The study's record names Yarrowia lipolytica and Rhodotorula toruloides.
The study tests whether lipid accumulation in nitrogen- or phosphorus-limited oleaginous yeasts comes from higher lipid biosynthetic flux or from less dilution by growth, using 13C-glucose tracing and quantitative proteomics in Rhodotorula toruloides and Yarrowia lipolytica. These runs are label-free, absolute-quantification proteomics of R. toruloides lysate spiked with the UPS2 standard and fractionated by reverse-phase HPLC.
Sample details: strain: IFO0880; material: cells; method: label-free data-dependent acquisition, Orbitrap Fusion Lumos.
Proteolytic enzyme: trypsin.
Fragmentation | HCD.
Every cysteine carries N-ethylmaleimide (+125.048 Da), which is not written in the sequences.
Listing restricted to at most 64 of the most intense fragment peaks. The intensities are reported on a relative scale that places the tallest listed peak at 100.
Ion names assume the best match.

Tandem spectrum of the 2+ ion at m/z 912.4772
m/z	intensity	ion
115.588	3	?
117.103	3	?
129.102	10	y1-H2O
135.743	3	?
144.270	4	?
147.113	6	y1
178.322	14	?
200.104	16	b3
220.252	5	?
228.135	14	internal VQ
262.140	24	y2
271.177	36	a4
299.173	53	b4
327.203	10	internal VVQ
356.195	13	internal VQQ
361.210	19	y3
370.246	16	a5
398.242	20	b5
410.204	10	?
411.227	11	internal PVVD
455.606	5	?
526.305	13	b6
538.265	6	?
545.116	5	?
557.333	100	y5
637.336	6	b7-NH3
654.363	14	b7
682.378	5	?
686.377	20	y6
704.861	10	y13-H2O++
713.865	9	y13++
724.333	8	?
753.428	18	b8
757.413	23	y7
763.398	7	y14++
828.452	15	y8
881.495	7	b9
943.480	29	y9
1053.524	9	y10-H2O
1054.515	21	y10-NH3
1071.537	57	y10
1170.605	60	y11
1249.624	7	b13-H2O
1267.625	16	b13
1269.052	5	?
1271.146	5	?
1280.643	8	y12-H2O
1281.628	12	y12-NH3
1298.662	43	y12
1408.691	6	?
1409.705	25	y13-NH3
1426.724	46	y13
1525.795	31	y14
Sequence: AAGVVQQVQDAAQ[+0.9840]PVVDK
Confidence in the match: 99%
PTMs: deamidation on Q13 | Monoisotopic mass: 1822.9425 Da | Precursor error: -1.4 ppm | Source protein: BY PROTMAP: gi|342319280|gb|EGU11229.1| Serine/arginine repetitive matrix protein 2 [Rhodotorula glutinis ATCC 204091] (FGENESH: predicted gene_1.830, A0A0K3C5K5) | Residues: 61-78 | Taxon: Rhodotorula toruloides | Observed mass: 1822.940 Da | Order not shown by the fragments: A1-G3, P14-V15